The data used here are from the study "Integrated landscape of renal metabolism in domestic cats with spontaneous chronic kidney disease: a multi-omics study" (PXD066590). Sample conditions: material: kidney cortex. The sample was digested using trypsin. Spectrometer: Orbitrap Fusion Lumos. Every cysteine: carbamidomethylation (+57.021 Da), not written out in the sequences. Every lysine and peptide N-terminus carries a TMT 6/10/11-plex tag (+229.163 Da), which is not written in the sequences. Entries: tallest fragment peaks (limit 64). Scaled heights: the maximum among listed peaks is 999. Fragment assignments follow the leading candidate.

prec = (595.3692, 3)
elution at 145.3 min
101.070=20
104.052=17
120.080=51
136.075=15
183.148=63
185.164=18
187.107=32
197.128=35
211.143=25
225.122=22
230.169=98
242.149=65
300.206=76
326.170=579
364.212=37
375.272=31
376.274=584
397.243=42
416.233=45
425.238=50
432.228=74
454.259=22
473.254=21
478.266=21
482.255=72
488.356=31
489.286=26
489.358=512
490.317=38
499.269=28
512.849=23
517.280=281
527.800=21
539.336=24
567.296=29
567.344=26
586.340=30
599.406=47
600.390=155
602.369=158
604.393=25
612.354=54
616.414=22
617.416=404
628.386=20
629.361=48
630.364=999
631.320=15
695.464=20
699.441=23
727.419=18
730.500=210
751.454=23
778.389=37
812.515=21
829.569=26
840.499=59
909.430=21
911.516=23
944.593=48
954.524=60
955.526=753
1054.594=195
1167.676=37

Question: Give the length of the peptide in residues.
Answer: Residue count: 12.

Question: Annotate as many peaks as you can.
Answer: 376.274 is y1, 489.358 is y2, 617.416 is y3, 730.500 is y4, 829.569 is y5, 944.593 is y6, 416.233 is b2, 517.280 is b3, 630.364 is b4, 727.419 is b5, 840.499 is b6, 955.526 is b7, 1054.594 is b8, 1167.676 is b9, 599.406 is y3-H2O, 600.390 is y3-NH3, 499.269 is b3-H2O, 612.354 is b4-H2O, 489.286 is a3, 602.369 is a4, 183.148 is IP-CO internal, 211.143 is IP internal, 242.149 is LQ internal, 326.170 is PLD internal, 425.238 is PLDV internal, 101.070 is Q immonium, 230.169 is whole tag

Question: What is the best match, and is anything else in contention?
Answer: GETIPLDVLQIK
Match probability: 0.99

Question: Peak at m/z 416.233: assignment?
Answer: The peak at m/z 416.233 belongs to b2, i.e. the first 2 residues (GE), charge 1+.

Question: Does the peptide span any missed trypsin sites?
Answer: No site was missed.

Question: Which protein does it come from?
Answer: Acylglycerol kinase, mitochondrial (AGK, A0ABI7YVQ5), residues 185 to 196.

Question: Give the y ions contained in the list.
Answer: y1, y2, y3, y4, y5 and y6.